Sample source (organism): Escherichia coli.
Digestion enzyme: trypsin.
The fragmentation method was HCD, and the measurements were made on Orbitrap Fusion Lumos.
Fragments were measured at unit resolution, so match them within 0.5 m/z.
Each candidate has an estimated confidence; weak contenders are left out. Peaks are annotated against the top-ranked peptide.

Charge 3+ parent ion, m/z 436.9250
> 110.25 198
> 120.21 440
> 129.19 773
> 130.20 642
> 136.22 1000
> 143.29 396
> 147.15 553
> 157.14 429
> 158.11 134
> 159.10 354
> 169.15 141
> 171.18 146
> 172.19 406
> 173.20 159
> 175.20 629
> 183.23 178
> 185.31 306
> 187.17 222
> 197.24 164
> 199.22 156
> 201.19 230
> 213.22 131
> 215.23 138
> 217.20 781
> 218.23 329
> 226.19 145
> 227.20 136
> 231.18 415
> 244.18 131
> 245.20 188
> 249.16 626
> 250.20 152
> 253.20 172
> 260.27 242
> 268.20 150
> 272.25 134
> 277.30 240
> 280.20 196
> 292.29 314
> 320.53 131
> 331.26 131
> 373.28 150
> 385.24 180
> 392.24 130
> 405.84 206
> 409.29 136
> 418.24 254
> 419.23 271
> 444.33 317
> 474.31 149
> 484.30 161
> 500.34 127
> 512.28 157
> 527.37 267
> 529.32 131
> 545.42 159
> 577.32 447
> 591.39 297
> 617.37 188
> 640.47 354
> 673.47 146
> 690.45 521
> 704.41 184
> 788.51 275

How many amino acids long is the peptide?
It has 11 residues.

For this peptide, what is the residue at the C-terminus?
Residue: lysine (K).

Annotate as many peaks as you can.
147.15 = y1 +K, 260.27 = y2 +L, 373.28 = y3 +I, 474.31 = y4 +T, 545.42 = y5 +A, 673.47 = y6 +K, 788.51 = y7 +D, 245.20 = b2 +ML, 418.24 = b7^2+, 129.19 = y1-H2O, 217.20 = a2, 136.22 = immonium Y

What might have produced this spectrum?
MLYIDKATILK
Estimated confidence: firm

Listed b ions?
b2 and b7.